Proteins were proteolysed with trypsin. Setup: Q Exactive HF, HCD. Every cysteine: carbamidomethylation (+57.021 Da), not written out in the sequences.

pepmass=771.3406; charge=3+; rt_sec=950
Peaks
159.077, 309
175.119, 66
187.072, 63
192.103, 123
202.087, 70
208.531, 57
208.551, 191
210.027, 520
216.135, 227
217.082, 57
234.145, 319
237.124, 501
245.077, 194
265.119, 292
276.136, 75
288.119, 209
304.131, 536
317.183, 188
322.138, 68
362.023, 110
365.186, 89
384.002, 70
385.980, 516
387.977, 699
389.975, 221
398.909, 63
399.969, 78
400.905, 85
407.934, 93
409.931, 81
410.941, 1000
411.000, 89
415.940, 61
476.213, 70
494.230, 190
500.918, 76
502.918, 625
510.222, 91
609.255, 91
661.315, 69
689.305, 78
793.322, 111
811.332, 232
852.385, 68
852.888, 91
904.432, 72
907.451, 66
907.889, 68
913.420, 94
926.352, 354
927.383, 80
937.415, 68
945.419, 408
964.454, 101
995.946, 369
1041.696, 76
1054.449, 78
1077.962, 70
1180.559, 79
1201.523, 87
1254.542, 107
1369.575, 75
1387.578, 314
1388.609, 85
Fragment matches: 159.077 b2; 216.135 y2-H2O; 234.145 y2; 288.119 int. TGE; 304.131 b3-H2O; 317.183 int. TSK; 322.138 b3; 365.186 y3; 476.213 y4-H2O; 494.230 y4; 609.255 b6; 793.322 y6-H2O; 811.332 y6; 852.385 b15²⁺; 852.888 b15²⁺+i; 926.352 y7; 945.419 y16²⁺; 995.946 y17²⁺; 1054.449 y8; 1201.523 y9; 1369.575 y11-H2O; 1387.578 y11
Top candidate: GTYTGETSKGEFKDW(+15.99)DEMSK [75%]; alternatively GTYTGETSKGEFKDWDEM(+15.99)SK [20%]